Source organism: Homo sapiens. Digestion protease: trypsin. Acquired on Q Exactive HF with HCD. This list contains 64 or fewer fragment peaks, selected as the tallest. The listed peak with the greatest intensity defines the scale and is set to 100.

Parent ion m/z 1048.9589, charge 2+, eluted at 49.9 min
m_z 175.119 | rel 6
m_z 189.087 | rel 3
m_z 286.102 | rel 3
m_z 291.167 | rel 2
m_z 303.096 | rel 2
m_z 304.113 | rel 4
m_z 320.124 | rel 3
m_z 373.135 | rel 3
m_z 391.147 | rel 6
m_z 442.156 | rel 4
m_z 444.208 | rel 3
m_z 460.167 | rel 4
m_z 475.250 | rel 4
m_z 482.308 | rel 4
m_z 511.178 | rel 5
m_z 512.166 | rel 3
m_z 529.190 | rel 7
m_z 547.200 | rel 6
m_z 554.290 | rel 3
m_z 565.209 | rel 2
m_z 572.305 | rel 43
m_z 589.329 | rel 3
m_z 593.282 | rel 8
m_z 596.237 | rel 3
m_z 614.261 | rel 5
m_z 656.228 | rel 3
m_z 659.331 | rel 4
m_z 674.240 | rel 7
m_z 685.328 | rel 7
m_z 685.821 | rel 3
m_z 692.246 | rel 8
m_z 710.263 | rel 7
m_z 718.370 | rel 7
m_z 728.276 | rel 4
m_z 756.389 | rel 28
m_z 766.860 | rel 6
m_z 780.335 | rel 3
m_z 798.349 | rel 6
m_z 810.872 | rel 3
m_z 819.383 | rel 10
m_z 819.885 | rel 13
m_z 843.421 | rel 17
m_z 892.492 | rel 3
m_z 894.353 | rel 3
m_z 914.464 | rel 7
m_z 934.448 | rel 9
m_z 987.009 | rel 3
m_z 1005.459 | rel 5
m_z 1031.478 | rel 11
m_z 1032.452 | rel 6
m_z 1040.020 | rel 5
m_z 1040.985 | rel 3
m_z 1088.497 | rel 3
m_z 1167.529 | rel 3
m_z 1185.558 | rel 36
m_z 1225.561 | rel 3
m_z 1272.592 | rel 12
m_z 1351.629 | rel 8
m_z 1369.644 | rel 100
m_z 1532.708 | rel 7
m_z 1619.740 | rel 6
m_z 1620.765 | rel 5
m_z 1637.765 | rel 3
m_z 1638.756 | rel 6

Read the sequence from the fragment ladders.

At charge 2+, a precursor m/z of 1048.9589 gives a neutral mass of 2095.903 Da.

Starting from water plus a proton (19.018), the y series reads from the C-terminus:
y ion 291.167: +272.149 = residues not identified by this step
y ion 475.250: +184.083 = possibly P + S (order not shown)
y ion 572.305: +97.055 = P
y ion 659.331: +87.026 = S
y ion 756.389: +97.058 = P
y ion 843.421: +87.032 = S
y ion 914.464: +71.043 = A
y ion 1088.497: +174.033 = residues not identified by this step
y ion 1185.558: +97.061 = P
y ion 1272.592: +87.034 = S
y ion 1369.644: +97.052 = P
y ion 1532.708: +163.064 = Y
y ion 1619.740: +87.032 = S
What remains between the final y ion and the whole peptide (MH+)? 477.17 = residues not identified by this step

b ladder, starting at 1.007 for a proton, read from the N-terminus:
b2 189.087: +188.080 = possibly G + M, or S + T (order not shown)
b3 304.113: +115.026 = D
b4 391.147: +87.034 = S
b6 565.209: +174.062 = possibly S + S
b7 728.276: +163.067 = Y

b 391.147 plus y 1619.740 differs from the neutral mass plus two protons by 87.03 = S

Reading, N- to C-terminus: {188.080}DSSSYPSP{174.033}ASPSP{184.083}{272.149} (unresolved stretches are given as masses).

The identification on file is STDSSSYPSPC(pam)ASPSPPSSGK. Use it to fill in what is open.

188.080 Da is ST, whose residues add up to 188.080.
174.033 Da is C(pam), whose residues add up to 174.046.
184.083 Da is PS, whose residues add up to 184.085.
272.149 Da is SGK, whose residues add up to 272.148.
Whole peptide: calculated 2095.900 Da, measured 2095.903.

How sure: 90%
Identified fragments: 189.087 [b2+]; 286.102 [b3-H2O+]; 291.167 [y3+]; 304.113 [b3+]; 373.135 [b4-H2O+]; 391.147 [b4+]; 460.167 [b5-H2O+]; 475.250 [y5+]; 547.200 [b6-H2O+]; 554.290 [y6-H2O+]; 565.209 [b6+]; 572.305 [y6+]; 593.282 [y12++]; 614.261 [internal-PSPC(pam)AS]; 659.331 [y7+]; 685.328 [y14++]; 710.263 [b7-H2O+]; 728.276 [b7+]; 756.389 [y8+]; 766.860 [y15++]; 843.421 [y9+]; 894.353 [b9-H2O+]; 914.464 [y10+]; 1088.497 [y11+]; 1185.558 [y12+]; 1272.592 [y13+]; 1351.629 [y14-H2O+]; 1369.644 [y14+]; 1532.708 [y15+]; 1619.740 [y16+]